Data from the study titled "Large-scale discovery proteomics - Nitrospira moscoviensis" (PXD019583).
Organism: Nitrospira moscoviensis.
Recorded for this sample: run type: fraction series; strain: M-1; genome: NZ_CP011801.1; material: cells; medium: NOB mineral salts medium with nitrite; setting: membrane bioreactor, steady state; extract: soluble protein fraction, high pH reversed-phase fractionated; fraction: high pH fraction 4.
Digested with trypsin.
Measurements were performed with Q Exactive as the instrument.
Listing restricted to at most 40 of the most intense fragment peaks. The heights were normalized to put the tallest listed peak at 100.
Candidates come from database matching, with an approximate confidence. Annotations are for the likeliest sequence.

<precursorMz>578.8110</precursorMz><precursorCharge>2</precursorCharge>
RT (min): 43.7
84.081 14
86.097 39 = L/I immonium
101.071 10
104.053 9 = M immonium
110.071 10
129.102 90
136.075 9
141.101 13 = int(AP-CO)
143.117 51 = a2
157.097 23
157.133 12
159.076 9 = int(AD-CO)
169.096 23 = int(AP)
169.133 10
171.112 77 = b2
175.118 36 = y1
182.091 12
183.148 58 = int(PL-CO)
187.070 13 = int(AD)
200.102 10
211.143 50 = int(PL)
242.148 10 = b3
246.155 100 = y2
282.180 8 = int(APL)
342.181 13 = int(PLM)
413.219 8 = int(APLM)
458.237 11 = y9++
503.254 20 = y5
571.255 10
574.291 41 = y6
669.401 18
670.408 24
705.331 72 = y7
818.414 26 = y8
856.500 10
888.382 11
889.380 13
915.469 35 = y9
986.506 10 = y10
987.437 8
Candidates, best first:
  AVAPLMAAADAR, 0.99
Chemical formula: C49H85N15O15S; Precursor mass error: +0.4 ppm; Cleavages seen: 8 of 11; Source protein: Cytidylate kinase (cmk, A0A0K2G758); Organism: Nitrospira moscoviensis; Neutral mass: 1155.607 Da; Order not shown by the fragments: A1-V2, A8-D10